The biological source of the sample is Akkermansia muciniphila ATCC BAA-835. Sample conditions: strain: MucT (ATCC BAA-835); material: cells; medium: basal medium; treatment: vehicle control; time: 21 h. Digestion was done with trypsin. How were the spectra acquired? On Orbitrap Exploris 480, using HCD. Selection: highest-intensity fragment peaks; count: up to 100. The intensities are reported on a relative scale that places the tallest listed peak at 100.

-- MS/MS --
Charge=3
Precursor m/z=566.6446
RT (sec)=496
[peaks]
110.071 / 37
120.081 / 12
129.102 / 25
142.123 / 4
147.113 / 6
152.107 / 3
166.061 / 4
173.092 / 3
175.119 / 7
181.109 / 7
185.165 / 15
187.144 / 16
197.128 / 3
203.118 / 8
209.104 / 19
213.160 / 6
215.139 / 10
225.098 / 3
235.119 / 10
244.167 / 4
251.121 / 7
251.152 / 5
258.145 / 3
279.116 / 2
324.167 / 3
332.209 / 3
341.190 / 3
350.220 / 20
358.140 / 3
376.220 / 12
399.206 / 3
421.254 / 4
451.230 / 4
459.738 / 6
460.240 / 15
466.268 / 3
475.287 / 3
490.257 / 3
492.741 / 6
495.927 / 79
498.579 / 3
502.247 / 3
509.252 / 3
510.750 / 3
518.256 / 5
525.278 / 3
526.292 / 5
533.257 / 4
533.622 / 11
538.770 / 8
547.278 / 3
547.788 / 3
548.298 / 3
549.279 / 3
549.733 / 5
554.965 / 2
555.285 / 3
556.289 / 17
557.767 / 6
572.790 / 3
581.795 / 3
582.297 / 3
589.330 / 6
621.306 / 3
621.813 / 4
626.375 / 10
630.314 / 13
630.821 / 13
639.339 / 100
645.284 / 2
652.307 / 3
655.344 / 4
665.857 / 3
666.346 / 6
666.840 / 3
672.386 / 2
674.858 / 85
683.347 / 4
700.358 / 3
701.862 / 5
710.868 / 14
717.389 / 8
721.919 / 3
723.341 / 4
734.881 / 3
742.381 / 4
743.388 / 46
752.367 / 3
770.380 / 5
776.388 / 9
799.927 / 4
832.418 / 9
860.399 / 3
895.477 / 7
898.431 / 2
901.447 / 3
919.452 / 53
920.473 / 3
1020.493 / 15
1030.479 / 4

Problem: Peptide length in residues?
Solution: The peptide is 15 residues long.

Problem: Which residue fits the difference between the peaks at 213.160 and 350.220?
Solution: Taking the difference yields 137.060, in agreement with histidine (H), residue mass 137.059.

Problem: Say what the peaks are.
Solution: 175.119 [y1 +R], 399.206 [y3 +HS], 626.375 [y5 +VK], 895.477 [y8 +PGD], 526.292 [y9++ +R], 639.339 [y11++ +PE], 674.858 [y12++ +A], 743.388 [y13++ +H], 495.927 [y13+++], 799.927 [y14++ +L], 533.622 [y14+++], 213.160 [b2 +VL], 350.220 [b3 +H], 421.254 [b4 +A], 582.297 [y10-NH3++], 630.821 [y11-NH3++], 665.857 [y12-H2O++], 666.346 [y12-NH3++], 734.881 [y13-NH3++], 332.209 [b3-H2O], 185.165 [a2], 652.307 [int PERPGD], 110.071 [imm H]

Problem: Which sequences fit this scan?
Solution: VLHAPERPGDVKHSR - very high, 99%